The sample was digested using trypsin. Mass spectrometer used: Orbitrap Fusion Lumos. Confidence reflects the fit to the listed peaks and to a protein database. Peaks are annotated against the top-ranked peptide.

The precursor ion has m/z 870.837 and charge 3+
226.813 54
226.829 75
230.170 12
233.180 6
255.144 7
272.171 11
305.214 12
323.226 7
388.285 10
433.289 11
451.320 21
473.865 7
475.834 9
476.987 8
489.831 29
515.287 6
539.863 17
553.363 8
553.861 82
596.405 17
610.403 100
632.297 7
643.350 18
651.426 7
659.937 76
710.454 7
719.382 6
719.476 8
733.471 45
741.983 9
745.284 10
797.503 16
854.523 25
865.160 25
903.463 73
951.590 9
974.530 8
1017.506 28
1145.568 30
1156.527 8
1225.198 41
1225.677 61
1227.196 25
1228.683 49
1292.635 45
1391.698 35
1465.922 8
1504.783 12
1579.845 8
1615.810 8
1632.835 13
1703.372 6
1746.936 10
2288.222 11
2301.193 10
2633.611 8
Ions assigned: 272.17: y2, 643.35: y6, 903.46: y8, 1017.51: y9, 1145.57: y10, 1292.64: y11, 1391.70: y12, 1504.78: y13, 1632.84: y14, 433.29: b2²⁺, 489.83: b3²⁺, 553.86: b4²⁺, 610.40: b5²⁺, 659.94: b6²⁺, 1465.92: b7, 733.47: b7²⁺, 797.50: b8²⁺, 854.52: b9²⁺, 255.14: y2-NH3, 1615.81: y14-NH3, 651.43: b6-NH3²⁺, 865.16: precursor-NH3³⁺, 305.21: intact tag
Shortlist:
* [+304.2071]-QK[+304.2071]IQIVFQNPYGSLNPR [99%]
PTMs: a TMTpro tag on the N-terminus and a TMTpro tag on K2
Chemical formula: C107[13C]14H194N28[15N]4O31
Calculated mass: 2609.4939 Da
Bond coverage: 10 of 16
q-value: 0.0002
Measured neutral mass: 2609.489 Da